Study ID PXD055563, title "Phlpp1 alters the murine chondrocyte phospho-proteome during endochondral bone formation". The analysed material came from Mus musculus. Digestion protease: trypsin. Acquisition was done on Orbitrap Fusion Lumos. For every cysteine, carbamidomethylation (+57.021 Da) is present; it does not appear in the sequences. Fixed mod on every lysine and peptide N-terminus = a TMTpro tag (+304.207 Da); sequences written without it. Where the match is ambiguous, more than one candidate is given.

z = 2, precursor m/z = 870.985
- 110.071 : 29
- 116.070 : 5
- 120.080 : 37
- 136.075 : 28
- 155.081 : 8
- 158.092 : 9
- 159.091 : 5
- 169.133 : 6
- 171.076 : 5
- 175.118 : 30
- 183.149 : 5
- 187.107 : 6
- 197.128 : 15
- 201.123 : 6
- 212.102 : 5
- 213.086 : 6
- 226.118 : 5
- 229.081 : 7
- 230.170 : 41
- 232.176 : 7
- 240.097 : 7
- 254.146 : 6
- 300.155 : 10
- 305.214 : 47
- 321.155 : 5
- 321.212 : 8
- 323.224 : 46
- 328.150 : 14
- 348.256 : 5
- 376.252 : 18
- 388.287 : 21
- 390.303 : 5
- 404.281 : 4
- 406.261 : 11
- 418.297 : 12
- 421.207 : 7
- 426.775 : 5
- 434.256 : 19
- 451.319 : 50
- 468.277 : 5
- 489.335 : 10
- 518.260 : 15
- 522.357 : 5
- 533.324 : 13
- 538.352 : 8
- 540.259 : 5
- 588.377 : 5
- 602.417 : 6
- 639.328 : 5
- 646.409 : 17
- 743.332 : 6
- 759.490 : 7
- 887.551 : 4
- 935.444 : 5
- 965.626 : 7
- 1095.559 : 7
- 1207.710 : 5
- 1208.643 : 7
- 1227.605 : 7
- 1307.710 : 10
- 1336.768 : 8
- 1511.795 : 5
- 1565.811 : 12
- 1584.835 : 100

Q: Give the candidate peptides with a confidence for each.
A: EVLLQQSVMAYR
Confidence: 99%

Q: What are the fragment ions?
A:
* 175.12 = y1
* 540.26 = y4
* 639.33 = y5
* 1095.56 = y9
* 1208.64 = y10
* 1307.71 = y11
* 434.26 = b1
* 533.32 = b2
* 646.41 = b3
* 759.49 = b4
* 887.55 = b5
* 158.09 = y1-NH3
* 321.16 = y2-NH3
* 406.26 = a1
* 136.08 = immonium Y
* 305.21 = intact tag